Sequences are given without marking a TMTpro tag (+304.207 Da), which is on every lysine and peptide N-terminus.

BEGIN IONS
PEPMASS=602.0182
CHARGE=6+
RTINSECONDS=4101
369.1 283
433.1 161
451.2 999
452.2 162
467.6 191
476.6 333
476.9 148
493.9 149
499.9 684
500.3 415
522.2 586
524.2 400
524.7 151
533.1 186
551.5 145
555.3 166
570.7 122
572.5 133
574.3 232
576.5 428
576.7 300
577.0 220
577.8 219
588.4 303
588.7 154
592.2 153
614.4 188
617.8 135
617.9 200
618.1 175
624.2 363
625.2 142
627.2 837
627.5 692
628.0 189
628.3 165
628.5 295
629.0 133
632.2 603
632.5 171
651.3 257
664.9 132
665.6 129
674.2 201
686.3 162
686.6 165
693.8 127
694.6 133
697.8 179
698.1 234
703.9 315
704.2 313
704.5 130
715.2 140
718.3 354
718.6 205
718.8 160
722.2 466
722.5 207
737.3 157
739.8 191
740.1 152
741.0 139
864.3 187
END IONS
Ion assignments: y1 = 451.2; y2 = 522.2; y3 = 651.3; y4 = 722.2; y12(3+) = 627.5; y14(3+) = 704.2; b3 = 624.2; b4 = 737.3; b10(2+) = 864.3; y1 13C = 452.2; b3 13C = 625.2
Candidate sequences: {"N[+0.9840]GFIQSLKDDPSVSKEILAEAK": 0.95}
Elemental formula: C137[13C]28H272N30[15N]8O49
Calculated mass: 3606.0663 Da
Precursor error: -0.2 ppm
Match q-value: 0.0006
Residues the ladder does not order: N1-F3, Q5-K8, P11-L18

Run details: Derived from Homo sapiens. enzyme=trypsin. Fragmentation was carried out by CID, with Orbitrap Fusion Lumos as the instrument. Fragments were measured at unit resolution, so match them within 0.5 m/z.